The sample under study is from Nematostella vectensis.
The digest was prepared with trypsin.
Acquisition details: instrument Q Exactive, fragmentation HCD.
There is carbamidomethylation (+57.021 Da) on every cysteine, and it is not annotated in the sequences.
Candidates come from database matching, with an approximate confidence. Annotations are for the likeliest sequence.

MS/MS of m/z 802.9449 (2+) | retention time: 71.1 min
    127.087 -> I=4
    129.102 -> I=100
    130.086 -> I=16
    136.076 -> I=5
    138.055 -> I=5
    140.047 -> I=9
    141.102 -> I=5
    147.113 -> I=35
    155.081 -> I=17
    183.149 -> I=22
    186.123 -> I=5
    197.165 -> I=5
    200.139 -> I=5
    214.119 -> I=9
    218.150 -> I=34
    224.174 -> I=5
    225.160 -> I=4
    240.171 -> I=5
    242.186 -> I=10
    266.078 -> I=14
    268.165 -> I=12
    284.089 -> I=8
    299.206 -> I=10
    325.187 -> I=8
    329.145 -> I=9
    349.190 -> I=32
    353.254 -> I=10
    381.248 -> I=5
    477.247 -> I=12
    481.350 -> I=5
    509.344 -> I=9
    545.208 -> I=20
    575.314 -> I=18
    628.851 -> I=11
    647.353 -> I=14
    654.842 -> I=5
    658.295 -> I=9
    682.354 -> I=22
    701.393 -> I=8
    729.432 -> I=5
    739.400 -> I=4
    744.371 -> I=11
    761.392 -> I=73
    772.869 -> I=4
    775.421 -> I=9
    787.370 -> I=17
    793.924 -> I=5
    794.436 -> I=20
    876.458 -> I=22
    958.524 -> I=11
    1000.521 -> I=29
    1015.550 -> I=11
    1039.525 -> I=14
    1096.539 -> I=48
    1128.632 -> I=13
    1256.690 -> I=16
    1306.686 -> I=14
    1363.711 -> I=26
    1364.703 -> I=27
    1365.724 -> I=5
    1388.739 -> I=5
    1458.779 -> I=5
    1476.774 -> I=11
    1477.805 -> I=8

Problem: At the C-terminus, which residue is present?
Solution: Lysine [K].

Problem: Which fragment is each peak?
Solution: int. GP-CO (127.087), y1-H2O+ (129.102), y1-NH3+ (130.086), immonium Y (136.076), y1+ (147.113), int. GP (155.081), y2-H2O+ (200.139), y2+ (218.150), b2-H2O+ (224.174), b2-NH3+ (225.160), b2+ (242.186), int. LGP (268.165), b3+ (299.206), int. GPIG (325.187), y3+ (349.190), int. LGPI (381.248), y4+ (477.247), a5+ (481.350), b5+ (509.344), b12++ (628.851), y6+ (647.353), y13++ (682.354), b7+ (729.432), y7+ (775.421), precursor-H2O++ (793.924), precursor-NH3++ (794.436), y8+ (876.458), b9+ (958.524), b10+ (1015.550), y9+ (1039.525), y10+ (1096.539), b11+ (1128.632), b12+ (1256.690), y12+ (1306.686), y13+ (1363.711), y13+ isotope (1364.703), b14+ (1458.779), y14+ (1476.774)

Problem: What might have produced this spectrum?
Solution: KLGPIGYTQGLQMAK, 0.99

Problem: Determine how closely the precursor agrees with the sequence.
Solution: Theoretical m/z = 802.9451, thus error = -0.2 ppm.

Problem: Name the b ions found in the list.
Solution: b2, b3, b5, b7, b9, b10, b11, b12 and b14.

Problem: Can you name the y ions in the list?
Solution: y1, y2, y3, y4, y6, y7, y8, y9, y10, y12, y13 and y14.

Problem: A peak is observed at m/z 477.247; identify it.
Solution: Identity of m/z 477.247: y4+ - the last 4 residues (QMAK), charge 1+.